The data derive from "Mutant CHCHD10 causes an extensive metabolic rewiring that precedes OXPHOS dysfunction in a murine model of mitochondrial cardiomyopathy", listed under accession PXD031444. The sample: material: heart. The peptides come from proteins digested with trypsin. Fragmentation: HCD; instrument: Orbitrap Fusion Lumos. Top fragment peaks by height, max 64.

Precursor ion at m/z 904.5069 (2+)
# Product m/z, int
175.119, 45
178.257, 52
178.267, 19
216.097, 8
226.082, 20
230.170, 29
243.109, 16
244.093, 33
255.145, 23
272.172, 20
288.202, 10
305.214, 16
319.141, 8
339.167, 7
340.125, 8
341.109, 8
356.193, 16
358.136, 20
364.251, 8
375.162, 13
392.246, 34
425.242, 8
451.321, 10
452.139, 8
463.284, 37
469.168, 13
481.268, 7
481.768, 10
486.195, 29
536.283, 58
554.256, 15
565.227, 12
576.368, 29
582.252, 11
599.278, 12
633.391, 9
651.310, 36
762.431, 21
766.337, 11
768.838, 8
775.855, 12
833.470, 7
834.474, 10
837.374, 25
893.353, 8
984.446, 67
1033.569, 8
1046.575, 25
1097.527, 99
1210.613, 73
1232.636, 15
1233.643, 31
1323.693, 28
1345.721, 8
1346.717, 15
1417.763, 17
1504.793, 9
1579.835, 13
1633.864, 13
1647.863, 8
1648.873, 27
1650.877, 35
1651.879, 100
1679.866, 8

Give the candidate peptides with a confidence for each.
  [TMTpro]-SALGEAAGAAGFNVLR 0.99

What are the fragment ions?
| m/z | ion |
|---|---|
| 175.119 | y1 |
| 288.202 | y2 |
| 1046.575 | y11 |
| 1232.636 | y13 |
| 1345.721 | y14 |
| 392.246 | b1 |
| 463.284 | b2 |
| 576.368 | b3 |
| 633.391 | b4 |
| 762.431 | b5 |
| 833.470 | b6 |
| 364.251 | a1 |
| 305.214 | whole tag |